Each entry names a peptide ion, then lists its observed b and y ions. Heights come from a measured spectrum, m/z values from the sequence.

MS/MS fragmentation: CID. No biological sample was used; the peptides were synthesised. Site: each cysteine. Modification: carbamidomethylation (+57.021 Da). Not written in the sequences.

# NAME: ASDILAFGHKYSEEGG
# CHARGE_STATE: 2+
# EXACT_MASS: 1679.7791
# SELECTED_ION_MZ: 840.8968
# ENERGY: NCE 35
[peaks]
262.103 -> I=19 [y3]
274.103 -> I=112 [b3]
387.187 -> I=189 [b4]
391.146 -> I=23 [y4]
453.701 -> I=9 [y8²⁺]
478.178 -> I=65 [y5]
482.212 -> I=135 [y9²⁺]
500.271 -> I=216 [b5]
520.780 -> I=15 [b10²⁺]
555.746 -> I=32 [y10²⁺]
571.309 -> I=240 [b6]
591.265 -> I=90 [y11²⁺]
602.311 -> I=99 [b11²⁺]
641.241 -> I=117 [y6]
645.828 -> I=47 [b12²⁺]
647.807 -> I=167 [y12²⁺]
704.349 -> I=526 [y13²⁺]
710.349 -> I=339 [b13²⁺]
718.377 -> I=250 [b7]
761.862 -> I=174 [y14²⁺]
769.336 -> I=447 [y7]
774.870 -> I=651 [b14²⁺]
775.398 -> I=453 [b8]
803.381 -> I=411 [b15²⁺]
805.378 -> I=142 [y15²⁺]
906.395 -> I=390 [y8]
912.457 -> I=279 [b9]
963.417 -> I=999 [y9]
1040.552 -> I=310 [b10]
1110.485 -> I=915 [y10]
1181.522 -> I=858 [y11]
1203.616 -> I=223 [b11]
1290.648 -> I=139 [b12]
1294.606 -> I=304 [y12]
1407.690 -> I=10 [y13]
1419.690 -> I=125 [b13]
1522.717 -> I=5 [y14]
1548.733 -> I=1 [b14]

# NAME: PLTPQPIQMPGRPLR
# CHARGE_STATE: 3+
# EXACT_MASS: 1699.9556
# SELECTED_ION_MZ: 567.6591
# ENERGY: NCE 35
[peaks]
175.119 -> I=7 [y1]
193.132 -> I=1 [y3²⁺]
211.144 -> I=70 [b2]
271.182 -> I=1 [y4²⁺]
288.203 -> I=5 [y2]
312.192 -> I=142 [b3]
385.256 -> I=3 [y3]
409.245 -> I=2 [b4]
477.769 -> I=22 [y8²⁺]
534.311 -> I=16 [y9²⁺]
537.303 -> I=22 [b5]
541.357 -> I=16 [y4]
582.837 -> I=144 [y10²⁺]
634.356 -> I=7 [b6]
646.866 -> I=55 [y11²⁺]
695.393 -> I=999 [y12²⁺]
695.431 -> I=999 [y6]
707.387 -> I=21 [b13²⁺]
745.917 -> I=527 [y13²⁺]
763.929 -> I=1 [b14²⁺]
802.459 -> I=67 [y14²⁺]
875.499 -> I=3 [b8]
954.530 -> I=1 [y8]
1006.539 -> I=7 [b9]
1316.714 -> I=1 [b12]

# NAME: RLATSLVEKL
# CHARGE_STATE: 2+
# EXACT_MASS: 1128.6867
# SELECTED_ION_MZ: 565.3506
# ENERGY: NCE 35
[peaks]
260.197 -> I=150 [y2]
265.158 -> I=1 [b5²⁺]
270.192 -> I=8 [b2]
301.200 -> I=1 [y5²⁺]
321.700 -> I=8 [b6²⁺]
341.230 -> I=13 [b3]
371.235 -> I=121 [b7²⁺]
389.239 -> I=85 [y3]
430.758 -> I=1 [y8²⁺]
435.756 -> I=10 [b8²⁺]
442.277 -> I=20 [b4]
487.300 -> I=6 [y9²⁺]
488.308 -> I=32 [y4]
499.803 -> I=40 [b9²⁺]
529.309 -> I=42 [b5]
601.392 -> I=9 [y5]
642.393 -> I=220 [b6]
688.424 -> I=9 [y6]
741.462 -> I=801 [b7]
789.472 -> I=6 [y7]
860.509 -> I=3 [y8]
870.504 -> I=999 [b8]
973.593 -> I=12 [y9]
998.599 -> I=54 [b9]

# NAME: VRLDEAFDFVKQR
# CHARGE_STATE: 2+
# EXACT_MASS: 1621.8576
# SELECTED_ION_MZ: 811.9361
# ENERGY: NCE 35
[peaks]
256.177 -> I=27 [b2]
303.178 -> I=25 [y2]
369.261 -> I=17 [b3]
416.222 -> I=3 [b7²⁺]
431.272 -> I=33 [y3]
470.256 -> I=13 [y7²⁺]
473.735 -> I=8 [b8²⁺]
484.288 -> I=427 [b4]
530.341 -> I=32 [y4]
547.269 -> I=5 [b9²⁺]
570.296 -> I=19 [y9²⁺]
596.803 -> I=13 [b10²⁺]
613.330 -> I=139 [b5]
627.809 -> I=14 [y10²⁺]
677.409 -> I=999 [y5]
684.351 -> I=72 [y11²⁺]
684.367 -> I=72 [b6]
724.880 -> I=42 [b12²⁺]
792.436 -> I=58 [y6]
831.436 -> I=36 [b7]
939.505 -> I=66 [y7]
946.463 -> I=931 [b8]
1010.542 -> I=227 [y8]
1093.531 -> I=62 [b9]
1139.584 -> I=460 [y9]
1192.600 -> I=87 [b10]
1254.611 -> I=47 [y10]
1320.695 -> I=78 [b11]
1367.695 -> I=108 [y11]
1448.753 -> I=50 [b12]
1523.797 -> I=1 [y12]

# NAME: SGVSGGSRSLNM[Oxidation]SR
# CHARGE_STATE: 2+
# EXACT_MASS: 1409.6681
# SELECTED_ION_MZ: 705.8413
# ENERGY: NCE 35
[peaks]
244.129 -> I=67 [b3]
262.151 -> I=92 [y2]
331.161 -> I=55 [b4]
388.183 -> I=19 [b5]
388.188 -> I=19 [b9²⁺]
409.186 -> I=77 [y3]
440.227 -> I=14 [y7²⁺]
445.204 -> I=37 [b6]
483.743 -> I=16 [y8²⁺]
512.254 -> I=27 [y9²⁺]
523.229 -> I=127 [y4]
532.236 -> I=103 [b7]
540.764 -> I=94 [y10²⁺]
584.280 -> I=49 [y11²⁺]
618.786 -> I=52 [b13²⁺]
633.815 -> I=107 [y12²⁺]
636.313 -> I=123 [y5]
662.325 -> I=109 [y13²⁺]
688.337 -> I=999 [b8]
723.345 -> I=172 [y6]
775.369 -> I=113 [b9]
879.447 -> I=15 [y7]
888.453 -> I=181 [b10]
966.479 -> I=30 [y8]
1002.496 -> I=203 [b11]
1023.500 -> I=26 [y9]
1080.521 -> I=45 [y10]
1149.532 -> I=133 [b12]
1167.553 -> I=82 [y11]
1236.564 -> I=109 [b13]

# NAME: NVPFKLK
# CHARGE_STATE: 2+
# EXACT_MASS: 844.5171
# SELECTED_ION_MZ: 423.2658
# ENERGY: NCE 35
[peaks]
147.113 -> I=3 [y1]
214.119 -> I=212 [b2]
260.197 -> I=3 [y2]
268.184 -> I=1 [y4²⁺]
293.671 -> I=1 [b5²⁺]
311.171 -> I=3 [b3]
316.710 -> I=85 [y5²⁺]
366.244 -> I=16 [y6²⁺]
388.292 -> I=2 [y3]
458.240 -> I=1 [b4]
535.360 -> I=7 [y4]
586.335 -> I=1 [b5]
632.413 -> I=999 [y5]
699.419 -> I=7 [b6]
731.481 -> I=2 [y6]

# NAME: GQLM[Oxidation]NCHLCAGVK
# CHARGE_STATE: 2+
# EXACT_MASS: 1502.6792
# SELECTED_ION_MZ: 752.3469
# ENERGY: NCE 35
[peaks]
246.181 -> I=5 [y2]
299.171 -> I=17 [b3]
303.203 -> I=33 [y3]
324.181 -> I=2 [y6²⁺]
374.240 -> I=36 [y4]
392.710 -> I=3 [y7²⁺]
429.173 -> I=7 [b7²⁺]
446.207 -> I=11 [b4]
529.747 -> I=13 [y9²⁺]
534.270 -> I=100 [y5]
560.250 -> I=9 [b5]
565.731 -> I=6 [b9²⁺]
601.249 -> I=9 [b10²⁺]
603.265 -> I=90 [y10²⁺]
629.760 -> I=18 [b11²⁺]
647.354 -> I=79 [y6]
659.807 -> I=241 [y11²⁺]
679.294 -> I=23 [b12²⁺]
720.280 -> I=999 [b6]
784.413 -> I=60 [y7]
857.339 -> I=32 [b7]
944.444 -> I=53 [y8]
970.423 -> I=70 [b8]
1058.487 -> I=94 [y9]
1130.454 -> I=41 [b9]
1201.491 -> I=49 [b10]
1205.522 -> I=38 [y10]
1258.513 -> I=14 [b11]
1318.606 -> I=17 [y11]
1357.581 -> I=44 [b12]

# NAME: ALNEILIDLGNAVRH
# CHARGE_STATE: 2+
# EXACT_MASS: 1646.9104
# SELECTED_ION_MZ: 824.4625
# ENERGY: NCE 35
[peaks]
299.171 -> I=24 [b3]
312.178 -> I=136 [y2]
411.246 -> I=133 [y3]
428.214 -> I=190 [b4]
441.233 -> I=17 [y8²⁺]
482.283 -> I=87 [y4]
541.298 -> I=203 [b5]
554.317 -> I=17 [y10²⁺]
596.326 -> I=165 [y5]
610.859 -> I=67 [y11²⁺]
653.348 -> I=598 [y6]
654.382 -> I=441 [b6]
675.380 -> I=64 [y12²⁺]
732.402 -> I=259 [y13²⁺]
746.928 -> I=32 [b14²⁺]
766.432 -> I=776 [y7]
767.466 -> I=400 [b7]
788.944 -> I=23 [y14²⁺]
881.459 -> I=999 [y8]
882.493 -> I=521 [b8]
994.543 -> I=826 [y9]
995.577 -> I=424 [b9]
1052.599 -> I=53 [b10]
1107.627 -> I=879 [y10]
1166.642 -> I=20 [b11]
1220.711 -> I=187 [y11]
1237.679 -> I=88 [b12]
1336.747 -> I=50 [b13]
1349.754 -> I=34 [y12]
1463.797 -> I=15 [y13]
1492.848 -> I=338 [b14]

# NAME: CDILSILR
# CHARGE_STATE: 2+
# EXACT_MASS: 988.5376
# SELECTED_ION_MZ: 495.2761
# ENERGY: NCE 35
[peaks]
175.119 -> I=57 [y1]
276.065 -> I=380 [b2]
288.203 -> I=129 [y2]
301.205 -> I=4 [y5²⁺]
357.747 -> I=8 [y6²⁺]
389.149 -> I=779 [b3]
401.287 -> I=154 [y3]
415.261 -> I=8 [y7²⁺]
488.319 -> I=757 [y4]
502.233 -> I=40 [b4]
589.265 -> I=57 [b5]
601.403 -> I=999 [y5]
702.349 -> I=25 [b6]
714.487 -> I=508 [y6]
815.433 -> I=29 [b7]
829.514 -> I=41 [y7]

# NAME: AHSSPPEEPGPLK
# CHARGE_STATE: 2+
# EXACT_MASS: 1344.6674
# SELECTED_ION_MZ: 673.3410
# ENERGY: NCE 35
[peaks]
209.103 -> I=298 [b2]
260.197 -> I=66 [y2]
289.140 -> I=1 [b6²⁺]
296.135 -> I=128 [b3]
357.250 -> I=14 [y3]
383.167 -> I=161 [b4]
385.208 -> I=1 [y7²⁺]
414.271 -> I=7 [y4]
433.735 -> I=1 [y8²⁺]
480.220 -> I=21 [b5]
482.261 -> I=26 [y9²⁺]
495.220 -> I=2 [b10²⁺]
511.324 -> I=336 [y5]
525.777 -> I=4 [y10²⁺]
543.746 -> I=4 [b11²⁺]
569.293 -> I=3 [y11²⁺]
577.273 -> I=3 [b6]
600.288 -> I=5 [b12²⁺]
637.822 -> I=132 [y12²⁺]
640.366 -> I=94 [y6]
706.315 -> I=44 [b7]
769.409 -> I=9 [y7]
835.358 -> I=227 [b8]
866.462 -> I=94 [y8]
932.411 -> I=2 [b9]
963.515 -> I=999 [y9]
989.432 -> I=10 [b10]
1050.547 -> I=645 [y10]
1086.485 -> I=3 [b11]
1137.579 -> I=821 [y11]
1199.569 -> I=26 [b12]
1274.638 -> I=1 [y12]

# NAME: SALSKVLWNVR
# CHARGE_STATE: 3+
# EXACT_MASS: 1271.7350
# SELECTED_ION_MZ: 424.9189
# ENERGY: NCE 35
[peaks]
137.597 -> I=1 [y2²⁺]
159.076 -> I=397 [b2]
175.119 -> I=11 [y1]
194.619 -> I=3 [y3²⁺]
244.147 -> I=3 [b5²⁺]
272.160 -> I=81 [b3]
274.187 -> I=18 [y2]
287.658 -> I=46 [y4²⁺]
293.682 -> I=5 [b6²⁺]
344.200 -> I=40 [y5²⁺]
350.224 -> I=50 [b7²⁺]
359.193 -> I=16 [b4]
388.230 -> I=78 [y3]
443.263 -> I=23 [b8²⁺]
457.782 -> I=84 [y7²⁺]
487.287 -> I=10 [b5]
500.285 -> I=9 [b9²⁺]
501.298 -> I=999 [y8²⁺]
574.310 -> I=132 [y4]
586.356 -> I=45 [b6]
593.359 -> I=98 [y10²⁺]
687.394 -> I=28 [y5]
699.440 -> I=32 [b7]
786.462 -> I=23 [y6]
885.519 -> I=2 [b8]
914.557 -> I=1 [y7]
999.562 -> I=1 [b9]

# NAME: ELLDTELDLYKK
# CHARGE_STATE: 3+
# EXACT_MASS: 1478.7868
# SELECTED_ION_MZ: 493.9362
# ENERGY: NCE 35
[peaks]
147.113 -> I=1 [y1]
219.639 -> I=1 [y3²⁺]
243.134 -> I=6 [b2]
275.208 -> I=1 [y2]
276.181 -> I=9 [y4²⁺]
333.695 -> I=22 [y5²⁺]
356.218 -> I=1 [b3]
390.237 -> I=28 [y6²⁺]
438.271 -> I=2 [y3]
454.758 -> I=108 [y7²⁺]
471.245 -> I=1 [b4]
505.282 -> I=568 [y8²⁺]
551.355 -> I=3 [y4]
562.795 -> I=999 [y9²⁺]
572.293 -> I=1 [b5]
619.337 -> I=569 [y10²⁺]
666.382 -> I=5 [y5]
667.348 -> I=1 [b11²⁺]
701.335 -> I=1 [b6]
779.466 -> I=4 [y6]
814.419 -> I=1 [b7]
908.509 -> I=1 [y7]
929.446 -> I=1 [b8]
1205.594 -> I=1 [b10]